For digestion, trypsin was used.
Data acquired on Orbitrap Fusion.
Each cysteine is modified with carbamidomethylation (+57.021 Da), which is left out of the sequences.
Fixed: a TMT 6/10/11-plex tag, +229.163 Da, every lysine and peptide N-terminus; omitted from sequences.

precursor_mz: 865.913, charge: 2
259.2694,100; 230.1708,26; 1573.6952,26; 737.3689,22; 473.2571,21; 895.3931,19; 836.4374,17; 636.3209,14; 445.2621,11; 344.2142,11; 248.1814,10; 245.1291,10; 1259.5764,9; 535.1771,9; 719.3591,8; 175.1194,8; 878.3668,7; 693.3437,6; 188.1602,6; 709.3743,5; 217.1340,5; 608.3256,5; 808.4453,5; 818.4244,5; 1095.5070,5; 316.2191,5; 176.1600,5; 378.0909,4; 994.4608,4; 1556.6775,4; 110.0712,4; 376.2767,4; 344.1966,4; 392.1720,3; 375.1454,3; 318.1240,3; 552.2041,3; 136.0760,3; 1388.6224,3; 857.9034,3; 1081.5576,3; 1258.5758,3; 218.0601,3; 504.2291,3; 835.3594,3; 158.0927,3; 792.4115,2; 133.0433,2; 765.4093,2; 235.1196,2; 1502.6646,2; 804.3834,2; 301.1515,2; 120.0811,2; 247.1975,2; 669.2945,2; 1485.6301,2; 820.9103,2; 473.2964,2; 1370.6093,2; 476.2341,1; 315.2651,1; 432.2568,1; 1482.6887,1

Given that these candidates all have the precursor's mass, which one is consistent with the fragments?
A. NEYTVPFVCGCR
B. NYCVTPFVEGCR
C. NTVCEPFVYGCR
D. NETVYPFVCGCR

Choice A (NEYTVPFVCGCR). Matched b and y fragment ions: 12 for A, 4 for B, 5 for C and 9 for D.

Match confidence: firm
Identified fragments: y1 at 175.1194; y3 at 392.1720; y4 at 552.2041; y7 at 895.3931; y8 at 994.4608; y9 at 1095.5070; y10 at 1258.5758; b1 at 344.2142; b2 at 473.2571; b3 at 636.3209; b4 at 737.3689; b5 at 836.4374; y1-NH3 at 158.0927; y2-NH3 at 318.1240; y3-NH3 at 375.1454; y4-NH3 at 535.1771; y7-NH3 at 878.3668; b4-H2O at 719.3591; b5-H2O at 818.4244; a1 at 316.2191; a2 at 445.2621; a3 at 608.3256; a4 at 709.3743; a5 at 808.4453; PF-CO internal at 217.1340; CG internal at 218.0601; PF internal at 245.1291; VPF internal at 344.1966; CGC internal at 378.0909; PFVC internal at 504.2291; F immonium at 120.0811; C(cam) immonium at 133.0433; Y immonium at 136.0760; whole tag at 230.1708